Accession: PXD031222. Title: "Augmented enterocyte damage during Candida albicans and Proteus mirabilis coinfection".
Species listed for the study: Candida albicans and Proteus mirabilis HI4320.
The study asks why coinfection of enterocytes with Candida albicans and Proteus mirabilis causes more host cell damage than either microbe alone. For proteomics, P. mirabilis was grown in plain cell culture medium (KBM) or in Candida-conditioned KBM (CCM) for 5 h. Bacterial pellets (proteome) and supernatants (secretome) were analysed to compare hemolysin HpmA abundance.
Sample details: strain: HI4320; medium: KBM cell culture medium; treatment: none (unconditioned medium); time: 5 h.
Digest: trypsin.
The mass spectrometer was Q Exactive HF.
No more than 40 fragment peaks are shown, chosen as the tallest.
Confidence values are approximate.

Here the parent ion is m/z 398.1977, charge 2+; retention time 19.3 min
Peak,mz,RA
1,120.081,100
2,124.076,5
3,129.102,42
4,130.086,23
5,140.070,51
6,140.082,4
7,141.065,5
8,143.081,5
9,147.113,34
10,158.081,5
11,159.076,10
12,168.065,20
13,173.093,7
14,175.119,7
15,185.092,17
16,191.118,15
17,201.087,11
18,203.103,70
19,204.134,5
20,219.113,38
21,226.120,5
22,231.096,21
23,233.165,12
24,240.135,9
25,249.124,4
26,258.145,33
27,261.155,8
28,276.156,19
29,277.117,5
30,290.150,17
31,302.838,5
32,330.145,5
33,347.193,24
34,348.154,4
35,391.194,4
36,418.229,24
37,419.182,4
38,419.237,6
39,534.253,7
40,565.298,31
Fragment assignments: 147.11 is y1 +K; 276.16 is y2 +E; 347.19 is y3 +A; 418.23 is y4 +A; 565.30 is y5 +F; 231.10 is b2 +TE; 129.10 is y1-18; 130.09 is y1-17; 258.15 is y2-18; 203.10 is a2; 143.08 is AA internal; 173.09 is AE-28 internal; 191.12 is FA-28 internal; 201.09 is AE internal; 219.11 is FA internal; 249.12 is EF-28 internal; 277.12 is EF internal; 290.15 is FAA internal; 330.15 is EFA-18 internal; 348.15 is EFA internal; 120.08 is immonium F
Candidate sequences:
1. TEFAAEK | 99%
Precursor error: -0.2 ppm
Share of listed intensity explained: 74%
Bonds covered: 5 of 6
From protein: Peptidyl-prolyl cis-trans isomerase (fkpA, B4EYW5)
Observed mass: 794.381 Da
Stretches of unproven order: T1-E2